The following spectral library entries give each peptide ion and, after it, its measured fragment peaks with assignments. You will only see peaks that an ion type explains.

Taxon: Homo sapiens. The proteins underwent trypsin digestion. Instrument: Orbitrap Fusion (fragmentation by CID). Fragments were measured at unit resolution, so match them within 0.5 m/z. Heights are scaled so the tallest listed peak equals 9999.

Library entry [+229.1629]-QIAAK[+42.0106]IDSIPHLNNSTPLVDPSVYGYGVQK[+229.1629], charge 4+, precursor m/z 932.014
376.3: 5359 (y1)
487.3: 3354 (y2-NH3)
504.3: 9516 (y2)
603.5: 4861 (y3)
660.4: 9631 (y4)
661.5: 4338 (y4 13C)
664.0: 6685 (y10(2+))
823.4: 3737 (y5)
905.4: 4508 (y23(3+))
988.1: 9999 (b16(2+))
1022.8: 5333 (b26(3+))
1043.6: 9096 (y7)
1044.6: 3932 (y7 13C)
1093.3: 4099 (b18(2+))
1342.1: 4398 (b23(2+))
Certainty: confident

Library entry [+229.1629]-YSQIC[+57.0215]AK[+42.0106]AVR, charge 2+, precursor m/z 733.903
365.2: 1632 (a1)
393.2: 2563 (b1)
586.2: 1450 (y5)
590.3: 3392 (b3-H2O)
608.2: 2247 (b3)
693.3: 1673 (a4)
704.2: 2632 (b4-NH3)
721.2: 4890 (b4)
722.2: 2242 (b4 13C)
725.0: 9999 (parent-H2O(2+))
746.4: 2703 (y6)
881.4: 1868 (b5)
969.5: 3519 (y8-H2O)
987.6: 1784 (y8)
1074.5: 7702 (y9)
1122.6: 1406 (b7)
1193.7: 2022 (b8)
1292.6: 1641 (b9)
Certainty: confident

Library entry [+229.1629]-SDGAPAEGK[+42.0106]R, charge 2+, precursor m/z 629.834
289.2: 252 (a1)
317.2: 685 (b1)
385.2: 441 (y3-NH3)
402.2: 4487 (y3)
403.1: 214 (y3 13C)
414.2: 329 (b2-H2O)
432.2: 7612 (b2)
433.3: 244 (b2 13C)
489.2: 951 (b3)
531.2: 248 (y4)
532.2: 1388 (a4)
560.3: 4587 (b4)
620.9: 3086 (parent-H2O(2+))
639.3: 231 (b5-H2O)
682.3: 503 (y6-NH3)
699.4: 2832 (y6)
700.5: 510 (y6 13C)
728.3: 1529 (b6)
770.3: 544 (y7)
827.5: 9999 (y8)
829.4: 514 (a7)
857.4: 5136 (b7)
858.4: 290 (b7 13C)
914.5: 564 (b8)
924.5: 314 (y9-H2O)
942.5: 1127 (y9)
1084.5: 1545 (b9)
Certainty: confident